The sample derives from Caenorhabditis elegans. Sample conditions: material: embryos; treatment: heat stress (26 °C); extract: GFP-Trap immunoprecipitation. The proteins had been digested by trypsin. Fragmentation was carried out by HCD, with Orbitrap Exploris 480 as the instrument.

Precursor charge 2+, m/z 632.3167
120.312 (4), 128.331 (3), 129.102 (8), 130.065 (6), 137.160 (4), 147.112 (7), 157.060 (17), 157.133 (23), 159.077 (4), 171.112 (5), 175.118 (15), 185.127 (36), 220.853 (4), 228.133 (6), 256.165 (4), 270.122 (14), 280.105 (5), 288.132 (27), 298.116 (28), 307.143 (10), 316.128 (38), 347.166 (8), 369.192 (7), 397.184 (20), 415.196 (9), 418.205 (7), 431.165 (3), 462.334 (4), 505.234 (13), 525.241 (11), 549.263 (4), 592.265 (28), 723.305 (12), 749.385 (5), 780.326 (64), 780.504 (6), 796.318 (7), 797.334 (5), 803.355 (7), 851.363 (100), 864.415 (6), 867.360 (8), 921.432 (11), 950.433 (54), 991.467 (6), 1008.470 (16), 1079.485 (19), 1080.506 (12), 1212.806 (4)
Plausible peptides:
* LAASGDSLEIC[Carbamidomethyl]K (0.99)
Molecular formula: C52H90N14O20S
Mass error: +0.9 ppm
Intensity explained: 21%
From protein: Spindle apparatus protein lin-5 (lin-5, P45970)
Residues: 84-95
Precursor neutral mass: 1262.619 Da
Assignments:
b2 185.127
a2 157.133
y10 1079.485
y9 1008.470
y8 921.432
y2 307.143
y1-H2O 129.102
y1 147.112
y7 864.415
y6 749.385
b3 256.165
y4 549.263